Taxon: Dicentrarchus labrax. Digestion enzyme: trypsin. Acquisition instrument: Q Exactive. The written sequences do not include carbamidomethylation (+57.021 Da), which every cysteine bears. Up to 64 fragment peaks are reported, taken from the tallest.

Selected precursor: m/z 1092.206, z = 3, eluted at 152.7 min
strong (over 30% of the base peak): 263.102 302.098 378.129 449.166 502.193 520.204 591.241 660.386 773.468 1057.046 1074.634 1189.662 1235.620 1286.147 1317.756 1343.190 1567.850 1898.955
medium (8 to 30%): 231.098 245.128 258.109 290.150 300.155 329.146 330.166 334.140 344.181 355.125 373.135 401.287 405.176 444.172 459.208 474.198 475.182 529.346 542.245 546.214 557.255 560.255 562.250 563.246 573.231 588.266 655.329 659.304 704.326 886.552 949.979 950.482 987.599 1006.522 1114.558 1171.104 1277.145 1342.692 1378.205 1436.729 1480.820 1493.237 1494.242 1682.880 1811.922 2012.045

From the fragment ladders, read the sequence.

The precursor m/z of 1092.206 at charge 3+ translates to a neutral mass of 3273.596 Da.

y ions: C-terminus first, starting mass water plus a proton (19.018):
y 401.287: +382.269 = a gap, not read here
y 529.346: +128.059 = Q
y 660.386: +131.040 = M
y 773.468: +113.082 = L/I
y 886.552: +113.084 = L/I
y 987.599: +101.047 = T
y 1074.634: +87.035 = S
y 1189.662: +115.028 = D
y 1317.756: +128.094 = K
y 1480.820: +163.064 = Y
y 1567.850: +87.030 = S
y 1682.880: +115.030 = D
y 1811.922: +129.042 = E
y 1898.955: +87.033 = S
y 2012.045: +113.090 = L/I
How far from the last y ion to MH+? 1262.56 = a gap, not read here

The b series is read from the N-terminus and starts from a proton (1.007):
b 290.150: +289.143 = a gap, not read here
b 405.176: +115.026 = D
b 520.204: +115.028 = D
b 591.241: +71.037 = A
b 704.326: +113.085 = L/I

Joining the ladders at b 704.326 and y 2012.045: 559.24 = a gap, not read here

Result: {289.143}DDAL{559.24}LSEDSYKDSTLLMQ{382.269}, incomplete where a mass is shown. L = Leu or Ile.

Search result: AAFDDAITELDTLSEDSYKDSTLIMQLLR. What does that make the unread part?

AAF accounts for the 289.143 gap (calc. 289.143).
TELDT accounts for the 559.24 gap (calc. 559.249).
LLR accounts for the 382.269 gap (calc. 382.269).
Calculated mass 3273.596 Da; observed 3273.596 Da.

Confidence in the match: 0.99
Ion assignments: 1286.147 is y22++, 660.386 is y5, 1189.662 is y10, 378.129 is internal FDD, 1074.634 is y9, 1343.190 is y23++ isotope, 1898.955 is y16, 591.241 is b6, 449.166 is internal AFDD, 1567.850 is y13, 1317.756 is y11, 502.193 is b5-H2O, 1235.620 is y21++, 302.098 is internal DDA, 520.204 is b5, 1057.046 is y18++, 773.468 is y6, 263.102 is internal FD, 1682.880 is y14, 1342.692 is y23++, 1171.104 is y20++, 405.176 is b4, 1480.820 is y12, 529.346 is y4, 1114.558 is y19++, 950.482 is y16++ isotope, 704.326 is b7, 886.552 is y7, 1811.922 is y15, 987.599 is y8, 1378.205 is y24++, 573.231 is b6-H2O, 231.098 is internal TE, 290.150 is b3, 330.166 is internal LDT, 334.140 is internal AFD, 401.287 is y3, 563.246 is a6, 459.208 is internal TELD, 949.979 is y16++, 300.155 is internal DAI, 344.181 is internal ITE, 1277.145 is y22-H2O++, 1493.237 is y26++, 1006.522 is y17++, 2012.045 is y17